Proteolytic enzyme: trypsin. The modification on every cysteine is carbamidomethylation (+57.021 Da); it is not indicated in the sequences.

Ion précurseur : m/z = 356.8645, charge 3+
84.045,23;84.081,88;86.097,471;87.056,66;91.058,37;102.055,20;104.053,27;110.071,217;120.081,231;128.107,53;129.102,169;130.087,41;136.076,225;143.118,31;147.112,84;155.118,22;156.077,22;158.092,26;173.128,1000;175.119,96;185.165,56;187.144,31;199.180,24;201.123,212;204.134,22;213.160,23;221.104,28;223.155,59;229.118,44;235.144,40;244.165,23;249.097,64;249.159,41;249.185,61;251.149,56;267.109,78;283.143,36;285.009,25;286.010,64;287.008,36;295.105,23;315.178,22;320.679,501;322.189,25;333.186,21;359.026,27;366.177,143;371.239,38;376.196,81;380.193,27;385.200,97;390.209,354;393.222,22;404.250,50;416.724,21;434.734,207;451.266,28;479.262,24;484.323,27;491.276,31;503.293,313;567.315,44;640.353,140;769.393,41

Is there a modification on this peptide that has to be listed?
No, none to report.

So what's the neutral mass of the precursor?
1067.572 Da [(m/z − 1.00728) × 3].

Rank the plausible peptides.
SLVEHLGTGR, very strong, 99%

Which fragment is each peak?
| m/z | ion |
|---|---|
| 173.128 | a2 |
| 320.679 | y6²⁺ |
| 86.097 | Imm-L/I |
| 390.209 | y4 |
| 503.293 | y5 |
| 110.071 | Imm-H |
| 201.123 | b2 |
| 434.734 | y8²⁺ |
| 366.177 | int VEH |
| 640.353 | y6 |
| 385.200 | y7²⁺ |
| 175.119 | y1 |
| 376.196 | y7-H2O²⁺ |
| 267.109 | int EH |
| 249.097 | int EH-H2O |
| 223.155 | int HL-CO |
| 251.149 | int HL |
| 185.165 | int LV-CO |
| 229.118 | int VE |
| 769.393 | y7 |
| 491.276 | y9²⁺ |
| 380.193 | int EHL |
| 158.092 | y1-NH3 |
| 479.262 | int LVEH |
| 84.045 | Imm-E-H2O |
| 213.160 | int LV |
| 315.178 | y3-H2O |
| 333.186 | y3 |
| 102.055 | Imm-E |